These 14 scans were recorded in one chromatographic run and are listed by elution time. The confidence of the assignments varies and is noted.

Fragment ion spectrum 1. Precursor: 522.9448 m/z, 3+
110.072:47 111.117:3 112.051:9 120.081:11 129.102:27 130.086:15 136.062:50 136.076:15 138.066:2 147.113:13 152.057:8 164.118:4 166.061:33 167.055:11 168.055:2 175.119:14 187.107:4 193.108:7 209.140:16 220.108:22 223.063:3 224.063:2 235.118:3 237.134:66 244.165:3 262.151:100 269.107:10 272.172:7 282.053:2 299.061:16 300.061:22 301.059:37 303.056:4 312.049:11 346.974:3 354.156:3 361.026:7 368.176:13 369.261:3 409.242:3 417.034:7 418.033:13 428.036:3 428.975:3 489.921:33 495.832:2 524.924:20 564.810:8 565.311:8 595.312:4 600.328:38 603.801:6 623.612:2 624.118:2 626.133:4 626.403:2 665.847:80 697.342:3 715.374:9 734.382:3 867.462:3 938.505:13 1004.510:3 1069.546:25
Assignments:
175.119 y1
262.151 y2
715.374 y7
564.810 y11^2
600.328 y12^2
665.847 y13^2
734.382 y14^2
489.921 y14^3
237.134 b2
368.176 b3
220.108 b4^2
209.140 a2
269.107 int. HM
110.072 imm H
565.311 y11^2 M+1
Likeliest peptide: VHMASIGRPLAGDSR (99%)
Modifications: none
Measured neutral mass: 1565.813 Da

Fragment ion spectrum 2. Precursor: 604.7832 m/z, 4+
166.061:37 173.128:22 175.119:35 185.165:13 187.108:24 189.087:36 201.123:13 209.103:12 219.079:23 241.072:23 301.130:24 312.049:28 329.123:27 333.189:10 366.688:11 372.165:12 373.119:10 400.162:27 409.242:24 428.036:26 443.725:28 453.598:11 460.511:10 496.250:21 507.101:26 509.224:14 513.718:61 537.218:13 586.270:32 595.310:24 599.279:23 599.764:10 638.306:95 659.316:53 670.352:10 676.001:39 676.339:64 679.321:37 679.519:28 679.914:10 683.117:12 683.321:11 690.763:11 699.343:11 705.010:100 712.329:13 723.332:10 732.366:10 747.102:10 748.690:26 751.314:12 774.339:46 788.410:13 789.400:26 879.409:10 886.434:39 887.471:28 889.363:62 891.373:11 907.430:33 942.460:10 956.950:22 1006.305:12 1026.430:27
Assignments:
175.119 y1
333.189 y3
496.250 y4
659.316 y5
774.339 y6
889.363 y7
1026.430 y8
513.718 y8^2
599.764 y10^2
586.270 y15^3
907.430 y16^2
956.950 y17^2
638.306 y17^3
676.001 y18^3
705.010 y19^3
748.690 y20^3
879.409 b17^2
373.119 b4-H2O
173.128 int. SL-CO
201.123 int. SL
209.103 int. HA
219.079 int. MS
676.339 y18^3 M+1
Likeliest peptide: GDMSLVGPRPHATAHDDYYSAR (99%)
Modifications: none
Measured neutral mass: 2415.104 Da

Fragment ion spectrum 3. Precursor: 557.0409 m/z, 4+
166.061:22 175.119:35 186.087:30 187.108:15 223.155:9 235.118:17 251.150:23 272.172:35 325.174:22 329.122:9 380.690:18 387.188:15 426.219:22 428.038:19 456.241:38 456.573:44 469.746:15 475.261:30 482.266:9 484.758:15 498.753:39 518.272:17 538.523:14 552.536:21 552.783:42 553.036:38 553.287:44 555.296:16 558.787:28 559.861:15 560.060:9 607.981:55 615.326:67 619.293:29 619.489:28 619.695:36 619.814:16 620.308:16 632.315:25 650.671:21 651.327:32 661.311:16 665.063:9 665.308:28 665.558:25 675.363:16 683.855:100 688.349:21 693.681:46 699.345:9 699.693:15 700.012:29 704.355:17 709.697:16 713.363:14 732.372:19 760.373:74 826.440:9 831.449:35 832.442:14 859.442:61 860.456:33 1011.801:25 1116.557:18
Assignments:
1116.557 y9
558.787 y9^2
615.326 y10^2
518.272 b4
632.315 b5
760.373 b6
380.690 b6^2
859.442 b7
498.753 b8^2
555.296 b9^2
619.814 b10^2
683.855 b11^2
456.241 b11^3
607.981 b15^3
650.671 b16^3
693.681 b17^3
387.188 y3-NH3
831.449 a7
552.536 precursor-H2O^4
552.783 precursor-NH3^4
223.155 int. HL-CO
251.150 int. HL
456.573 b11^3 M+1
553.036 precursor-NH3^4 M+1
553.287 precursor-NH3^4 M+2
Likeliest peptide: VFRDNQVHLEQLRADQEK (99%)
Modifications: none
Measured neutral mass: 2224.134 Da

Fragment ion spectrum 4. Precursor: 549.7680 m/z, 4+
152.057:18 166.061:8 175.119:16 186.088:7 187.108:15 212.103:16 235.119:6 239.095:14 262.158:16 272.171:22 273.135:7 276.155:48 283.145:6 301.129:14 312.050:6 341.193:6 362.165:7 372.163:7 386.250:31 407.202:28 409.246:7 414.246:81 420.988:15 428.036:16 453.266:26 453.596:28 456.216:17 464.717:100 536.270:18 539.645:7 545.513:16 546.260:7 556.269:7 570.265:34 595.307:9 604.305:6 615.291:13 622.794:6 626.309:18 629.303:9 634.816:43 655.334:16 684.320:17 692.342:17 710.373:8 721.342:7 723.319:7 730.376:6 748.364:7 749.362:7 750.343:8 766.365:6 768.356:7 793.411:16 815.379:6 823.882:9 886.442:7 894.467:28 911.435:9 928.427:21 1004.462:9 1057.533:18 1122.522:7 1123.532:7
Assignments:
276.155 y2
536.270 y4
894.467 y7
1057.533 y8
634.816 y10^2
414.246 b4
407.202 b7^2
928.427 b8
464.717 b8^2
570.265 b10^2
626.309 y10-NH3^2
386.250 a4
545.513 precursor-NH3^4
212.103 int. PN
Likeliest peptide: RSGIHFDDPNYTTRPYEK (90%)
Modifications: none
Measured neutral mass: 2195.043 Da

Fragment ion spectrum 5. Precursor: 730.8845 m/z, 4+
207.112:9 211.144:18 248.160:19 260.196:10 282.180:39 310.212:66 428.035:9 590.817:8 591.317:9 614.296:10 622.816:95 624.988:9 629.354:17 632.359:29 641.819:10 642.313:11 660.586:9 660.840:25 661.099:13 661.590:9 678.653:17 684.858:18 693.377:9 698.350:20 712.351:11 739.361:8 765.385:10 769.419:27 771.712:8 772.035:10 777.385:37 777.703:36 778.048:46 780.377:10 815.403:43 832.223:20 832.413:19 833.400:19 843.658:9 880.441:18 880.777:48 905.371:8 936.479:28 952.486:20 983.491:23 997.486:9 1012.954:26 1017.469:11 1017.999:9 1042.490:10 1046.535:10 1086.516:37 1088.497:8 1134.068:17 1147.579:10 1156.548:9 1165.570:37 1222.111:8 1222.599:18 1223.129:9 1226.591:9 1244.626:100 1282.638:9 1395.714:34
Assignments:
248.160 y2
632.359 y6
769.419 y7
1046.535 y9
1147.579 y10
1244.626 y11
622.816 y11^2
1165.570 y21^2
777.385 y21^3
1222.111 y22^2
880.441 y24^3
660.586 y24^4
282.180 b3
614.296 y11-NH3^2
1156.548 y21-H2O^2
310.212 int. IPV
660.840 y24^4 M+1
880.777 y24^3 M+1
Likeliest peptide: APIPVLPTVHYNM[+15.9949]GGIPTNYHGEVVTK (90%)
Modifications: oxidation on M13
Measured neutral mass: 2919.509 Da

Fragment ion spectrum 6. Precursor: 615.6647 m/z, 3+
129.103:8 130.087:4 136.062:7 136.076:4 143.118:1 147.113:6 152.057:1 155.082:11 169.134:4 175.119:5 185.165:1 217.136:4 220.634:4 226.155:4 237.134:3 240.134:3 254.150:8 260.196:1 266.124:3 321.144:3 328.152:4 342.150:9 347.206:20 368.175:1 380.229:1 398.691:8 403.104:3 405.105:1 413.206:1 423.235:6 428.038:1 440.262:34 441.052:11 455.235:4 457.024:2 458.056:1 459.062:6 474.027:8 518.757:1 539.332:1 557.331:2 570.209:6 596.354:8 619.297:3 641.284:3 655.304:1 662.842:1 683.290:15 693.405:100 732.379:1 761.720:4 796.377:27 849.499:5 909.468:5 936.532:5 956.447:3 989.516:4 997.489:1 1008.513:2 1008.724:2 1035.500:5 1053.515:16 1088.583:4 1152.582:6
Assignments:
175.119 y1
440.262 y4
220.634 y4^2
539.332 y5
596.354 y6
693.405 y7
347.206 y7^2
849.499 y9
936.532 y10
570.209 b6
683.290 b7
342.150 b7^2
796.377 b8
398.691 b8^2
909.468 b9
455.235 b9^2
1053.515 b11
1152.582 b12
423.235 y4-NH3
619.297 b7-CH4SO
732.379 b8-CH4SO
989.516 b11-CH4SO
1035.500 b11-H2O
1088.583 b12-CH4SO
155.082 int. PG
254.150 int. GVP
Likeliest peptide: HNGGM[+15.9949]GLLLSGVPGVPPAR (99%)
Modifications: oxidation on M5
Measured neutral mass: 1843.972 Da

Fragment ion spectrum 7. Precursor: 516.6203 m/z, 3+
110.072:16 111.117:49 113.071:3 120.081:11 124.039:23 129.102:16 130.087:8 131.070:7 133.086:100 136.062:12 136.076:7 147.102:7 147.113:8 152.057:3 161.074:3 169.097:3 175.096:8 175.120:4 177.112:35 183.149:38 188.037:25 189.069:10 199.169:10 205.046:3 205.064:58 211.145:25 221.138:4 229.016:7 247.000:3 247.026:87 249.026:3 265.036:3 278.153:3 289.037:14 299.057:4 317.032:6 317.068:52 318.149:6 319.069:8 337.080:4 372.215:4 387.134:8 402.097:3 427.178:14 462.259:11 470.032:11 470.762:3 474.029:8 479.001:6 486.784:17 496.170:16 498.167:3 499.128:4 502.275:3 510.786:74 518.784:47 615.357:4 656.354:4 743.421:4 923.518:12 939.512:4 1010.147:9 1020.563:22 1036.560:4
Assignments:
147.113 y1
278.153 y2
656.354 y5
923.518 y8
462.259 y8^2
1020.563 y9
510.786 y9^2
205.064 b2
318.149 b3
129.102 y1-H2O
130.087 y1-NH3
502.275 int. PPAVH
615.357 int. PPAVHI
110.072 imm H
Likeliest peptide: GM[+15.9949]IPLPPAVHIQMK (99%)
Modifications: oxidation on M2
Measured neutral mass: 1546.839 Da

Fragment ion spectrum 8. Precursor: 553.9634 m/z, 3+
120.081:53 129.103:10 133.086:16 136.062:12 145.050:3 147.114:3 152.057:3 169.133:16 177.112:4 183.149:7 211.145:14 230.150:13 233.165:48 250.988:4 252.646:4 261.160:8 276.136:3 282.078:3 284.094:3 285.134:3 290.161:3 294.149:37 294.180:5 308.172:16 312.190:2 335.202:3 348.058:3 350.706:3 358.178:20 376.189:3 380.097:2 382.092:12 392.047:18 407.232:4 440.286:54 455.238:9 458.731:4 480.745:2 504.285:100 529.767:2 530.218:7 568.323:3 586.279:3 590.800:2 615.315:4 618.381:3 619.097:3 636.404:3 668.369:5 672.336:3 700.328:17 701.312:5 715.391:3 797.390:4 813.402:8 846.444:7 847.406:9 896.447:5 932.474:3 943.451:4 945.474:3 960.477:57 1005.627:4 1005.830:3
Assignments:
147.114 y1
294.149 y2
407.232 y3
504.285 y4
252.646 y4^2
350.706 y6^2
945.474 y8
615.315 y10^2
261.160 b2
568.323 b5
715.391 b6
846.444 b7
960.477 b8
480.745 b8^2
129.103 y1-H2O
230.150 y2-CH4SO
276.136 y2-H2O
440.286 y4-CH4SO
636.404 y6-CH4SO
943.451 b8-NH3
233.165 a2
183.149 int. PL-CO
211.145 int. PL
285.134 int. HF
294.180 int. PVP
308.172 int. GLH
358.178 int. PLM[+15.9949]
455.238 int. GLHF
530.218 int. HFMN
120.081 imm F
Likeliest peptide: FIGLHFMNPVPLM[+15.9949]K (99%)
Modifications: oxidation on M13
Measured neutral mass: 1658.868 Da

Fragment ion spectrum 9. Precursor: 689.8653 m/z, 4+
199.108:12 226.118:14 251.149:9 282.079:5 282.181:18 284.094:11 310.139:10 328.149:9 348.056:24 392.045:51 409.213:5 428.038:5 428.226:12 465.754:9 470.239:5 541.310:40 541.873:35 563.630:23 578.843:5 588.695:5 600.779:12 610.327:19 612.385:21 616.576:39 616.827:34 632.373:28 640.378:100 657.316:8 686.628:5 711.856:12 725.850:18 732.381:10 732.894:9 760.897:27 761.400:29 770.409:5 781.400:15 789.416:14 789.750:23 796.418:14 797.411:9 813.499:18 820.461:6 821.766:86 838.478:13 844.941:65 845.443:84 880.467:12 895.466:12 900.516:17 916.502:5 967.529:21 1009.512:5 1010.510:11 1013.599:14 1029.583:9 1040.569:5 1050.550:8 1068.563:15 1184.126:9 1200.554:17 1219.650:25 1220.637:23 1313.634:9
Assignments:
781.400 y5
880.467 y6
1009.512 y7
1219.650 y9
610.327 y9^2
732.381 y11^2
760.897 y12^2
796.418 y13^2
844.941 y14^2
563.630 y14^3
895.466 y15^2
1010.510 y17^2
428.226 b4
541.310 b5
640.378 b6
838.478 b8
967.529 b9
1068.563 b10
1220.637 y21-H2O^2
820.461 b8-H2O
1050.550 b10-H2O
612.385 a6
1040.569 a10
226.118 int. PAG
310.139 int. PTE-H2O
328.149 int. PTE
470.239 int. PAGPF
761.400 y12^2 M+1
845.443 y14^2 M+1
Likeliest peptide: ARAEIVPTETPAGPFPLEVWRYEK (99%)
Modifications: none
Measured neutral mass: 2755.432 Da

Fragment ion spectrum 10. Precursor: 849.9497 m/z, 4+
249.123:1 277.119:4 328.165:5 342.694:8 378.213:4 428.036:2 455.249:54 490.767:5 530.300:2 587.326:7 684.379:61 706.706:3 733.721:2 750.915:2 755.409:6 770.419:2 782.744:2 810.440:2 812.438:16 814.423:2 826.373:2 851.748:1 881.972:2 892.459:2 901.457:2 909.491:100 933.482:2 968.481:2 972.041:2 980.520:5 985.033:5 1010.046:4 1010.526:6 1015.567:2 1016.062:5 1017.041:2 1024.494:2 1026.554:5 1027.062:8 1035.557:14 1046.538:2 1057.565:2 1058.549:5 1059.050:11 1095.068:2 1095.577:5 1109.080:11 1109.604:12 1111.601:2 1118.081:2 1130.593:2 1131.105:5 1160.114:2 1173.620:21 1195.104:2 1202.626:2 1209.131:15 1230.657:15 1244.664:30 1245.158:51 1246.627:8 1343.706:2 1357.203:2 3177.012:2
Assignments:
530.300 y5
587.326 y6
684.379 y7
342.694 y7^2
755.409 y8
378.213 y8^2
812.438 y9
909.491 y10
455.249 y10^2
980.520 y11
490.767 y11^2
985.033 b17^2
1035.557 b18^2
1109.080 b19^2
1173.620 b20^2
782.744 b20^3
1209.131 b21^2
1244.664 b22^2
1357.203 b25^2
892.459 y10-NH3
1026.554 b18-H2O^2
249.123 int. TF
277.119 int. FE
1027.062 b18-H2O^2 M+1
1245.158 b22^2 M+1
Likeliest peptide: LDVEQYVRPINFRPGAITFEAAPGAPGNLAGR (45%); or LDVEQYVRPINFRPGALTFEAAPGAPGNLAGR (45%)
The sequence fits with Ile and with Leu.
Measured neutral mass: 3395.770 Da

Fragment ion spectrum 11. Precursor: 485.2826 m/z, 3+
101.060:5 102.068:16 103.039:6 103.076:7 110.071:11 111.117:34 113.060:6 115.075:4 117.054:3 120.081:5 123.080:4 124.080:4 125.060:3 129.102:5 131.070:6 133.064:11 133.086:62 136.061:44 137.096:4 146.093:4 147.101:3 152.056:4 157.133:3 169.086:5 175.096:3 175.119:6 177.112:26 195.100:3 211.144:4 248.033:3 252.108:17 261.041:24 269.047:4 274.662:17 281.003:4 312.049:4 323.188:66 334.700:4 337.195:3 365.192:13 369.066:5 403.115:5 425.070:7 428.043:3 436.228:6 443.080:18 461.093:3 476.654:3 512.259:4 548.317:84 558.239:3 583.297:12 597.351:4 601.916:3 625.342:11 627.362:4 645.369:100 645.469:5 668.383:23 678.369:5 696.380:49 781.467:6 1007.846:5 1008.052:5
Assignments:
175.119 y1
548.317 y4
274.662 y4^2
645.369 y5
323.188 y5^2
252.108 b3
365.192 b4
512.259 b5
625.342 b6
696.380 b7
678.369 b7-H2O
337.195 a4
597.351 a6
668.383 a7
211.144 int. LP
110.071 imm H
120.081 imm F
Likeliest peptide: GGHLFLALPPLYR (99%)
Modifications: none
Measured neutral mass: 1452.826 Da

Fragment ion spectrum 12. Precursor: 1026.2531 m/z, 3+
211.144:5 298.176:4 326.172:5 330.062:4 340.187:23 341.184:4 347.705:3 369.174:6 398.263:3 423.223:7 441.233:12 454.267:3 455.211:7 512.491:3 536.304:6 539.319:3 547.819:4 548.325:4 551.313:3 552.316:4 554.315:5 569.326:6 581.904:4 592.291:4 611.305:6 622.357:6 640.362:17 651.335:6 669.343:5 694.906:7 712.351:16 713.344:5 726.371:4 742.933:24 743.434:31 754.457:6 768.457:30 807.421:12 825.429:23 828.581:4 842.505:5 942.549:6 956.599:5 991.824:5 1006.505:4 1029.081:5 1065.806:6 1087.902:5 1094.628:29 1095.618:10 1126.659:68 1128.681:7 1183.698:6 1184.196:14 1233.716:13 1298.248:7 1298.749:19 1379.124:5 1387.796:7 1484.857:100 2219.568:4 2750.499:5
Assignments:
754.457 y7
1094.628 y11
547.819 y11^2
1387.796 y14
1484.857 y15
742.933 y15^2
842.505 y17^2
942.549 y19^2
1126.659 y23^2
1233.716 y25^2
1298.248 y26^2
369.174 b4
611.305 b6
712.351 b7
825.429 b8
807.421 b8-H2O
341.184 a4
211.144 int. PL
298.176 int. PVT
326.172 int. DPL
340.187 int. PLE
441.233 int. PLET
455.211 int. DPLE
554.315 int. PLETL
569.326 int. PVTASL
548.325 y11^2 M+1
743.434 y15^2 M+1
1298.749 y26^2 M+1
Likeliest peptide: GVDPLETLPVTASLAKPPPVPAATPGQLLAR (90%)
Modifications: none
Measured neutral mass: 3075.737 Da

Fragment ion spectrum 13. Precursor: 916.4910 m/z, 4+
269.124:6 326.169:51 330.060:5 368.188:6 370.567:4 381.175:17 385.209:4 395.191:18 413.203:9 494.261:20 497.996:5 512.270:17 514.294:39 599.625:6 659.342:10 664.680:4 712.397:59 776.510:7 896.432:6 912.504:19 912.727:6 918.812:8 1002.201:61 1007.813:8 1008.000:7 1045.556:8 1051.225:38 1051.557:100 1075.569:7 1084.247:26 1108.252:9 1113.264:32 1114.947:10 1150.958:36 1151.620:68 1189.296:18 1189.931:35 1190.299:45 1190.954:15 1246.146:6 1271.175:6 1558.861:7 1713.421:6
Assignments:
514.294 y5
712.397 y7
912.504 y9
1075.569 y10
1002.201 y26^3
1051.225 y27^3
1084.247 y28^3
1113.264 y29^3
1150.958 y30^3
1189.296 y31^3
326.169 b3
413.203 b4
512.270 b5
659.342 b6
395.191 b4-H2O
494.261 b5-H2O
385.209 a4
269.124 int. PNG
1051.557 y27^3 M+1
Likeliest peptide: PDLSVFPITQRWPAERPDQIQLYSLPTPNGVK (90%)
Modifications: none
Measured neutral mass: 3661.935 Da

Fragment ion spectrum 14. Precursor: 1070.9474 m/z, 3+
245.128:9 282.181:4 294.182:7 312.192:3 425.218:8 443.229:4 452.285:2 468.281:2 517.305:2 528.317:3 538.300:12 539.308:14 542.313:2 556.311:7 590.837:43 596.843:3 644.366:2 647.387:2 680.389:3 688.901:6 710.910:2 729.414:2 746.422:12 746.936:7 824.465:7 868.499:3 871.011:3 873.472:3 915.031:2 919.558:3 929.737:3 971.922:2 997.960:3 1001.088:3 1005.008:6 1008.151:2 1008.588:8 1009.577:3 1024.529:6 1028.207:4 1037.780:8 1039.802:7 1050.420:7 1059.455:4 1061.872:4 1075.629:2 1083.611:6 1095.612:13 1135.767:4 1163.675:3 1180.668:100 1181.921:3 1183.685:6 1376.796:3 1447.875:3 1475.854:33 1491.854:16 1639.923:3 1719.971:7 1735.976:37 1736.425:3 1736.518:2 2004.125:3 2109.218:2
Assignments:
517.305 y5
873.472 y9
1083.611 y11
542.313 y11^2
1180.668 y12
590.837 y12^2
647.387 y13^2
1491.854 y15
746.422 y15^2
1735.976 y17
868.499 y17^2
824.465 b10
1008.588 b12
1095.612 b13
596.843 b14^2
1376.796 b16
688.901 b16^2
1475.854 b17
1719.971 b19
1001.088 y20-H2O^2
539.308 b13-H2O^2
644.366 b15-H2O^2
680.389 b16-NH3^2
729.414 b17-H2O^2
245.128 int. PF
282.181 int. PLA
294.182 int. PTI-H2O
312.192 int. PTI
443.229 int. PFPT
452.285 int. PGLAI
556.311 int. PFPTI
Likeliest peptide: AATGAGKPGLAISPLAVPFPTIPPIAGVEIATGR (90%)
Modifications: none
Measured neutral mass: 3209.820 Da

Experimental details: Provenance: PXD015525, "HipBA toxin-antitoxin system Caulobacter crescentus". The biological source of the sample is Caulobacter vibrioides NA1000. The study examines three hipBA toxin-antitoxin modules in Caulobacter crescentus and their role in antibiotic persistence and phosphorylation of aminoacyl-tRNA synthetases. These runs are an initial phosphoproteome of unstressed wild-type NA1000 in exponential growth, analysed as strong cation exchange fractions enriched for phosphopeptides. Sample conditions: strain: NA1000; material: cells; genotype: wild type; time: exponential phase; medium: PYE; extract: SCX fraction, IMAC phosphopeptide enrichment. The digest was prepared with trypsin. Setup: Q Exactive, HCD.